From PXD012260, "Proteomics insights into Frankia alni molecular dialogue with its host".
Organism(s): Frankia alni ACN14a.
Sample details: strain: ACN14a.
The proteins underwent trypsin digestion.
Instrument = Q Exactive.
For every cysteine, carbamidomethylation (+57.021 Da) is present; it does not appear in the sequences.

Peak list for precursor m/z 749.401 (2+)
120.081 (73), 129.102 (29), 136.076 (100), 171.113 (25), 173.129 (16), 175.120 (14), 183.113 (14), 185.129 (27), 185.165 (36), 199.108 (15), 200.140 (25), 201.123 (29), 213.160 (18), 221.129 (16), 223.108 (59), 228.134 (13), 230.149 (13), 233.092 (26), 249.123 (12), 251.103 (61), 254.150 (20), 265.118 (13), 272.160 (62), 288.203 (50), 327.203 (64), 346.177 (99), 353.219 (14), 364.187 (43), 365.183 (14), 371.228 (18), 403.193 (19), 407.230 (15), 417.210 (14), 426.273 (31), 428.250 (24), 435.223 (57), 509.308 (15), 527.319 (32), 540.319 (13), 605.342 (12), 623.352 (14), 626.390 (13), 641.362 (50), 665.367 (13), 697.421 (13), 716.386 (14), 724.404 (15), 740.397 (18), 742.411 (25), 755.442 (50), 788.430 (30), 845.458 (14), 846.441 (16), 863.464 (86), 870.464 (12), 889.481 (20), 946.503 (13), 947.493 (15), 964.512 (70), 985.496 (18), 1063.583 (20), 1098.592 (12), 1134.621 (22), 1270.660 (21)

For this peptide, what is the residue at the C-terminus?
Glycine, written G.

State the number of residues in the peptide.
Length: 14 residues.

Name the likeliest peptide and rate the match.
YSIAVTPTKVNTFG
Match confidence: secure

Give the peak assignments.
223.108,y2
665.367,y6
863.464,y8
964.512,y9
1063.583,y10
1134.621,y11
251.103,b2
364.187,b3
435.223,b4
845.458,y8-H2O
846.441,y8-NH3
946.503,y9-H2O
947.493,y9-NH3
233.092,b2-H2O
346.177,b3-H2O
417.210,b4-H2O
407.230,a4
740.397,prec-H2O++
171.113,AV internal
173.129,SI-CO internal
183.113,SI-H2O internal
185.129,IA internal
199.108,TP internal
201.123,SI internal
221.129,TF-CO internal
230.149,TK internal
249.123,TF internal
254.150,SIA-H2O internal
272.160,SIA internal
327.203,PTK internal
371.228,SIAV internal
426.273,PTKV internal
428.250,TPTK internal
540.319,PTKVN internal
641.362,PTKVNT internal
120.081,immonium F
136.076,immonium Y

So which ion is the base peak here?
m/z 136.076 represents immonium Y, namely the immonium ion of tyrosine.

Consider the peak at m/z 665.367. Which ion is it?
The peak at m/z 665.367 belongs to y6, i.e. the last 6 residues (KVNTFG), charge 1+.

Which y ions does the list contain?
y2, y6, y8, y9, y10 and y11.